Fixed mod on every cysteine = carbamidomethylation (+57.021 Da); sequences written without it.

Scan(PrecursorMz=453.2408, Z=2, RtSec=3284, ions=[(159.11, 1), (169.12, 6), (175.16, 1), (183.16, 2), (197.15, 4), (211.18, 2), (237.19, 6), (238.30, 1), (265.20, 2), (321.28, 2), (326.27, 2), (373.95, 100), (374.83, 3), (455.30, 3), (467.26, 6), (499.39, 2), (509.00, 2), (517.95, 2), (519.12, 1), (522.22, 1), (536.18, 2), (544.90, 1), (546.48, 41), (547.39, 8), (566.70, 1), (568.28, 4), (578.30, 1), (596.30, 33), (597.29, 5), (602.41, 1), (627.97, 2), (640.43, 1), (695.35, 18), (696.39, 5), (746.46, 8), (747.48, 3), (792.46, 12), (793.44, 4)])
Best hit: IPVEEYR [confident, 99%]
Mods: none
Molecular formula: C41H64N10O13
Precursor mass error: +1.8 ppm
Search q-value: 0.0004
Protein match: DNA gyrase subunit A (gyrA, Q6MRR7)
Species: Bdellovibrio bacteriovorus
Neutral mass: 904.467 Da
Residues whose order the peaks leave open: none
Identified fragments:
y1	175.16
a2	183.16
b2	211.18
y2-NH3	321.28
y3	467.26
b5	568.28
y4	596.30
y4 isotope	597.29
y5	695.35
y5 isotope	696.39
y6	792.46
y6 isotope	793.44

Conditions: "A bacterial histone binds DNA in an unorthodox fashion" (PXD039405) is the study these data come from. The sample: organism: Bdellovibrio bacteriovorus; material: cells; extract: sucrose gradient top fraction (soluble cytosolic proteins); method: LTQ Orbitrap Velos, CID, 120 min stepped gradient. The protease used was trypsin. Fragmentation used: CID. Fragment masses are of low resolution, good to about 0.5 m/z.